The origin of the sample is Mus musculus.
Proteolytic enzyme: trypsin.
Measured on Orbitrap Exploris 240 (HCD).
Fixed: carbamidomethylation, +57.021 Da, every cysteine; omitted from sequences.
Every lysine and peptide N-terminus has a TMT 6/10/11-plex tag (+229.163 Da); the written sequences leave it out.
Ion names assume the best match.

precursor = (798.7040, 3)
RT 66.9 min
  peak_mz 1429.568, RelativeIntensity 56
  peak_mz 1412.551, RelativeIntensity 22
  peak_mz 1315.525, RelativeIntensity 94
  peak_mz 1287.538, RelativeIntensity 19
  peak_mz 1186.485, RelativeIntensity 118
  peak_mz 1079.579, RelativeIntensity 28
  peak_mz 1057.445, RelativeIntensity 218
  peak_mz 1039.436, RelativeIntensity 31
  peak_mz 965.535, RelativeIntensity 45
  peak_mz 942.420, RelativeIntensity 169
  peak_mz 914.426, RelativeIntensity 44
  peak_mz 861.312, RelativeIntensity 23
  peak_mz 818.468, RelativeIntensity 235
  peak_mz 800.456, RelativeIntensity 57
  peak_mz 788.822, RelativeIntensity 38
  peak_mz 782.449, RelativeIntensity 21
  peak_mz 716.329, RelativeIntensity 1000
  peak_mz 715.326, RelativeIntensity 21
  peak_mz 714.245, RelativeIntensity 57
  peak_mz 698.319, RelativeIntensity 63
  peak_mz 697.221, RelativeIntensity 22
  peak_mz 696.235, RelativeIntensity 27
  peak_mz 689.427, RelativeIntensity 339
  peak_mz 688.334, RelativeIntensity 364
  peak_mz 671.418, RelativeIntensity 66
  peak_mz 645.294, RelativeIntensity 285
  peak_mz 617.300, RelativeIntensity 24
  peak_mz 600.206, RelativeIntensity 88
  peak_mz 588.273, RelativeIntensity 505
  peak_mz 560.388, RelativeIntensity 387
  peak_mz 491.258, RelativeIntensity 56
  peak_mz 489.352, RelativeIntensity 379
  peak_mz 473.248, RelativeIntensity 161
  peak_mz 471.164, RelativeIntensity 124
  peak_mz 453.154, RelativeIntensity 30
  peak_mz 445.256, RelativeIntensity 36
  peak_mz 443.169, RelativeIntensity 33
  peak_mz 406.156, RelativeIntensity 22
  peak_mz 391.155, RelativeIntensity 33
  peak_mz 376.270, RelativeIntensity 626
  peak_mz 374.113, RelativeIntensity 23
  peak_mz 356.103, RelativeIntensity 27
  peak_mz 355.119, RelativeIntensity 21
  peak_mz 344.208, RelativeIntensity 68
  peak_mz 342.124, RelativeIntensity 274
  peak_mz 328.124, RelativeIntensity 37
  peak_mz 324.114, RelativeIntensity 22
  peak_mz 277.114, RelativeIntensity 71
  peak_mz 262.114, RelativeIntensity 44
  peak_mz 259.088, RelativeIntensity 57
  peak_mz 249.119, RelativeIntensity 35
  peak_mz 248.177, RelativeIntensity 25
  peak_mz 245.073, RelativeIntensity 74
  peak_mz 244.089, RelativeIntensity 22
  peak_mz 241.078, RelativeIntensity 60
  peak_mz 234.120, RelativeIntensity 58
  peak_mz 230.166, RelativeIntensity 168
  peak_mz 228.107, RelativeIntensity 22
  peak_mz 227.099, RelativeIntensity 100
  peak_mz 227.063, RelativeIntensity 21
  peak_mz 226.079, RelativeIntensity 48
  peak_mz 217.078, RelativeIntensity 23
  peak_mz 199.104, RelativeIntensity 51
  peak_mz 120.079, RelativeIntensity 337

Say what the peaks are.
376.270 [y1] | 489.352 [y2] | 560.388 [y3] | 689.427 [y4] | 818.468 [y5] | 965.535 [y6] | 1079.579 [y7] | 344.208 [b1] | 473.248 [b2] | 588.273 [b3] | 645.294 [b4] | 716.329 [b5] | 942.420 [b7] | 1057.445 [b8] | 1186.485 [b9] | 1315.525 [b10] | 1429.568 [b11] | 671.418 [y4-H2O] | 800.456 [y5-H2O] | 698.319 [b5-H2O] | 1039.436 [b8-H2O] | 1412.551 [b11-NH3] | 445.256 [a2] | 617.300 [a4] | 688.334 [a5] | 914.426 [a7] | 1287.538 [a10] | 199.104 [int(PE-CO)] | 217.078 [int(EN[+0.9840]-CO)] | 226.079 [int(EN-H2O)] | 227.063 [int(EN[+0.9840]-H2O)] | 227.099 [int(PE)] | 234.120 [int(NF-CO)] | 241.078 [int(EE-H2O)] | 244.089 [int(EN)] | 245.073 [int(EN[+0.9840])] | 249.119 [int(FE-CO)] | 259.088 [int(EE)] | 262.114 [int(NF)] | 277.114 [int(FE)] | 324.114 [int(PED-H2O)] | 342.124 [int(PED)] | 356.103 [int(EDE-H2O)] | 374.113 [int(EDE)] | 391.155 [int(ENF)] | 406.156 [int(FEE)] | 471.164 [int(PEDE)] | 600.206 [int(PEDEE)] | 714.245 [int(PEDEEN)] | 120.079 [immonium F] | 230.166 [whole tag]

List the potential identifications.
NEN[+0.9840]GAPEDEENFEEAIK, 99%

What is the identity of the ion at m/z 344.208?
m/z 344.208 is assigned as b1, that is, the first residue (N), charge 1+.

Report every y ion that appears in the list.
y1, y2, y3, y4, y5, y6 and y7.

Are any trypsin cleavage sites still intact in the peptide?
Missed cleavages: none.

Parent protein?
NEDD8-activating enzyme E1 regulatory subunit (Nae1, Q8VBW6), residues 254 to 270.